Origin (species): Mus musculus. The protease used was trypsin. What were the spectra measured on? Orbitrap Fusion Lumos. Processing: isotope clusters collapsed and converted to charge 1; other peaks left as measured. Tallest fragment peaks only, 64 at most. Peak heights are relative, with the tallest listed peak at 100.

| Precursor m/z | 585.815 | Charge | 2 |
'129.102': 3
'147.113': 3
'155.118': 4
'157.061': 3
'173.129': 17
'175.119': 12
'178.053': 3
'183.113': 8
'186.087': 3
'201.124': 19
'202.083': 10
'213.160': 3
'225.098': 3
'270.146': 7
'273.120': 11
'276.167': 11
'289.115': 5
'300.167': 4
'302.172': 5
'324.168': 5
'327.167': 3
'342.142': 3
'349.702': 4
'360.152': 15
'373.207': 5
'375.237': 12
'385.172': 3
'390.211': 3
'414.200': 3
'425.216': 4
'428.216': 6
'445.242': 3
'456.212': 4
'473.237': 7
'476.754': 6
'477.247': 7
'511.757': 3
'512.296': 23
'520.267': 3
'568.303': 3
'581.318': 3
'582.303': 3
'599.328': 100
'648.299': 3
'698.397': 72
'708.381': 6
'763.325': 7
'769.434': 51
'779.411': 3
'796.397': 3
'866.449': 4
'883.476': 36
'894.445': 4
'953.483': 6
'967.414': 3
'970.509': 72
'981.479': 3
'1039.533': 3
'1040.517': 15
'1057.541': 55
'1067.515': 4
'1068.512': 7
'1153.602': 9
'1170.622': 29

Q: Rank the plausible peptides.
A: LSSNAVSHVTR, 99%

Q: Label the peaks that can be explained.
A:
m/z 599.328: y5+
m/z 970.509: y9+
m/z 698.397: y6+
m/z 1057.541: y10+
m/z 769.434: y7+
m/z 883.476: y8+
m/z 1170.622: parent+
m/z 512.296: y4+
m/z 201.124: b2+
m/z 173.129: a2+
m/z 360.152: int. SSNA
m/z 1040.517: y10-NH3+
m/z 375.237: y3+
m/z 175.119: y1+
m/z 273.120: int. SNA
m/z 276.167: y2+
m/z 202.083: int. SN
m/z 183.113: b2-H2O+
m/z 270.146: b3-H2O+
m/z 473.237: b5+
m/z 477.247: y9-NH3++
m/z 953.483: y9-NH3+
m/z 476.754: y9-H2O++
m/z 289.115: int. SSN
m/z 324.168: int. VSH
m/z 866.449: y8-NH3+
m/z 300.167: y5++
m/z 425.216: int. SHVT
m/z 349.702: y6++
m/z 456.212: b5-NH3+
m/z 225.098: int. SH
m/z 445.242: a5+
m/z 520.267: y10-H2O++
m/z 582.303: y5-NH3+
m/z 385.172: b4-NH3+
m/z 1039.533: y10-H2O+
m/z 186.087: int. NA
m/z 581.318: y5-H2O+
m/z 796.397: b8+

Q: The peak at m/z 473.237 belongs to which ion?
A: m/z 473.237: b5+, the first 5 residues (LSSNA), charge 1+.

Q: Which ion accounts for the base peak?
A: Ion y5+ is the peak at m/z 599.328: the last 5 residues (SHVTR), charge 1+.